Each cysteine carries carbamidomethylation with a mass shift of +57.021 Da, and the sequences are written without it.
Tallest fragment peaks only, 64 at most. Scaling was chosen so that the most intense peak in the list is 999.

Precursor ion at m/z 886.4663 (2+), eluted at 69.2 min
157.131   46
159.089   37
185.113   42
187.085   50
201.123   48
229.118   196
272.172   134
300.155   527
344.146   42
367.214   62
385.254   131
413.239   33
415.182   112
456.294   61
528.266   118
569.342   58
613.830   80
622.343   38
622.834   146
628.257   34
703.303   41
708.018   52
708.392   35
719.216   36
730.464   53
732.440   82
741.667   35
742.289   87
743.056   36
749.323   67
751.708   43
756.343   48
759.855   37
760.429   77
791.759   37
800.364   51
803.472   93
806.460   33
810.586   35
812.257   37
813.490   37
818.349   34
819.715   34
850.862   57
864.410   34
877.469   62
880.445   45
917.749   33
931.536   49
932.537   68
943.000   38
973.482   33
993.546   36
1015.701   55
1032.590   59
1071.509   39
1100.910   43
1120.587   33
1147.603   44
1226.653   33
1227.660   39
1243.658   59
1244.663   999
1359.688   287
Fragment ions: 201.123 = a2, 229.118 = b2, 272.172 = y2, 300.155 = b3, 385.254 = y3, 413.239 = b4, 415.182 = int DALD, 456.294 = y4, 528.266 = b5, 613.830 = y11-18^2, 622.834 = y11^2, 732.440 = y6, 803.472 = y7, 931.536 = y8, 1032.590 = y9, 1147.603 = y10, 1226.653 = y11-18, 1227.660 = y11-18 13C, 1244.663 = y11, 1359.688 = y12
ID: LDALDPN(+0.98)TQAYLALPR
Assignment confidence: 0.99
Mods: deamidation on N7
Chemical formula: C79H126N20O26
Monoisotopic mass: 1770.9152 Da
Bond coverage: 12 of 15
Protein: Acetyl-CoA carboxylase ACC1 (ACC1, S8FE00)
Order not shown by the fragments: L1-D2, Y11-L12, P15-R16

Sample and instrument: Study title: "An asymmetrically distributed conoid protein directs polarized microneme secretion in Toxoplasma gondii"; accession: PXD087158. The analysed material came from Toxoplasma gondii ME49. Conditions of this sample: extract: streptavidin enrichment of biotinylated proteins, in-gel tryptic digest. The peptides result from digestion with trypsin.